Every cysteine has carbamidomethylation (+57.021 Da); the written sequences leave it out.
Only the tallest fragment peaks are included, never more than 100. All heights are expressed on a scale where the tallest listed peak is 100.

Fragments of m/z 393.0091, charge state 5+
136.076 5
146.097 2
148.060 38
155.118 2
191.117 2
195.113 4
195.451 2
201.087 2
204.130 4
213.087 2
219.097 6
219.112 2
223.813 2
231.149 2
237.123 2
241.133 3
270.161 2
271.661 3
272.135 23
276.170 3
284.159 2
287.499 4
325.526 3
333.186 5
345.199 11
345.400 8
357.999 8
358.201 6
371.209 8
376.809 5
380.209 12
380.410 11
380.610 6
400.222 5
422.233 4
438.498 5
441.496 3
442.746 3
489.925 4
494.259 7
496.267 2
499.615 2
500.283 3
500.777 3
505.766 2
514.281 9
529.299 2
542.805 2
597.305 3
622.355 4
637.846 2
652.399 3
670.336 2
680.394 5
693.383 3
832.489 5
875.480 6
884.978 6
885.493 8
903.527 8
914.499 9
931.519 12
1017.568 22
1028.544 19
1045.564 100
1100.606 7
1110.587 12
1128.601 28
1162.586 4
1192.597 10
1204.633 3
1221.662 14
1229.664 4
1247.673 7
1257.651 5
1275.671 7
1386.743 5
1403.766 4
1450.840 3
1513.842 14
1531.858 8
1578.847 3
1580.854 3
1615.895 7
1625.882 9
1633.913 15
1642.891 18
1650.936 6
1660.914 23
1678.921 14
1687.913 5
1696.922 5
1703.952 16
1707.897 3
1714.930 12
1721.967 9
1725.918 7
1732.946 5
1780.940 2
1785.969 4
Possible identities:
1) RDRRIYANM[+15.9949]FKKFAE (very strong)
Modifications: oxidation on M9
Chemical formula: C87H137N27O23S
Matched intensity: 51%
Bonds covered: 10 of 14
Neutral mass: 1960.009 Da
Order not fixed by the main ion series: R1-D2, I5-Y6, K12-F13
Assigned peaks: y1 = 148.06 | y2 = 219.10 | y4 = 494.26 | y5 = 622.36 | b2 = 272.14 | b4(3+) = 195.45 | b6(3+) = 287.50 | b7 = 931.52 | b8 = 1045.56 | b9 = 1192.60 | b10(2+) = 670.34 | b11(3+) = 489.93 | y2-H2O = 201.09 | y13-CH4SO = 1625.88 | b4-NH3(2+) = 284.16 | b5-NH3 = 680.39 | b6-NH3(2+) = 422.23 | b7-NH3 = 914.50 | b8-NH3 = 1028.54 | b8-H2O(2+) = 514.28 | b9-CH4SO = 1128.60 | b10-CH4SO = 1275.67 | b11-CH4SO = 1403.77 | b12-CH4SO = 1531.86 | b13-CH4SO = 1678.92 | a7 = 903.53 | a8 = 1017.57 | parent-CH4SO(5+) = 380.21 | imm. Y = 136.08 | parent-CH4SO(5+) isotope = 380.41 | parent-CH4SO(5+) 2nd isotope = 380.61

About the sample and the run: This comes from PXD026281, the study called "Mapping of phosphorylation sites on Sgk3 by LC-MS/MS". In terms of species, the sample is from Homo sapiens. Experimental condition: strain: HEK 293T cells (expression host); material: purified recombinant Sgk3 protein; extract: GluC digest. Digested with Glu-C. The measurements were made on Q Exactive. Charge deconvolution was applied to those fragments whose charge was readable.